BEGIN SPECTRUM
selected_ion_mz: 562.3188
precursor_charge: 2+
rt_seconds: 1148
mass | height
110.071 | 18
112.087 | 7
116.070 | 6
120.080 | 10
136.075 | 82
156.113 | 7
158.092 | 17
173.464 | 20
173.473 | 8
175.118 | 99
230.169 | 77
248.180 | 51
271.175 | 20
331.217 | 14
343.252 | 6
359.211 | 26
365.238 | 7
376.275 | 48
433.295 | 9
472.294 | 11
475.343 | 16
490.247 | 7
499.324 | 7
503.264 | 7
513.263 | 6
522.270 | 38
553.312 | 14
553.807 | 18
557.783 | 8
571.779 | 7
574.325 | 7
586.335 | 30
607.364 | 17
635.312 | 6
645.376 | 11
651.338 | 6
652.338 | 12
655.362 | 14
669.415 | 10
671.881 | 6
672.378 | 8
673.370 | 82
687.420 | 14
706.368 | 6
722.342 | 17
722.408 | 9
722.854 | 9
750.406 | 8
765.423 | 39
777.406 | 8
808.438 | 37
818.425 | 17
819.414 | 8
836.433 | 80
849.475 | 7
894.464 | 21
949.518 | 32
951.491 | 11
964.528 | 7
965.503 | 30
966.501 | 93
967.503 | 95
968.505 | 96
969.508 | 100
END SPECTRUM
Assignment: (tmt)-ELNSYLR
Estimated confidence: 0.99
Competing matches: nothing close
PTMs: a TMT 6/10/11-plex tag on the N-terminus
Calculated monoisotopic mass: 1122.6236 Da
Mass error: -0.5 ppm
Share of listed intensity explained: 46%
Backbone bonds with an ion: 6 of 6
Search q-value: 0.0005
Fragment assignments: 112.09 immonium R-NH3; 136.08 immonium Y; 158.09 y1-NH3; 175.12 y1; 230.17 whole tag; 271.18 y2-NH3; 331.22 a1; 359.21 b1; 472.29 b2; 553.31 precursor-H2O^2; 553.81 precursor-NH3^2; 586.34 b3; 635.31 y5-NH3; 645.38 a4; 652.34 y5; 655.36 b4-H2O; 673.37 b4; 765.42 y6; 808.44 a5; 818.43 b5-H2O; 836.43 b5; 949.52 b6

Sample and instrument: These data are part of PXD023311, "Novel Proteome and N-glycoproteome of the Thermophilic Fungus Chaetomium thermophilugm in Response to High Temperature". The sample was taken from Thermochaetoides thermophila. Conditions of this sample: strain: CGMCC 3.17990; material: mycelium; medium: CCM medium; time: 3 days growth; temperature: 30, 50 and 55 °C mixed in one TMT set; fraction: 7. Digestion was done with trypsin. How were the spectra acquired? On Q Exactive Plus, using HCD.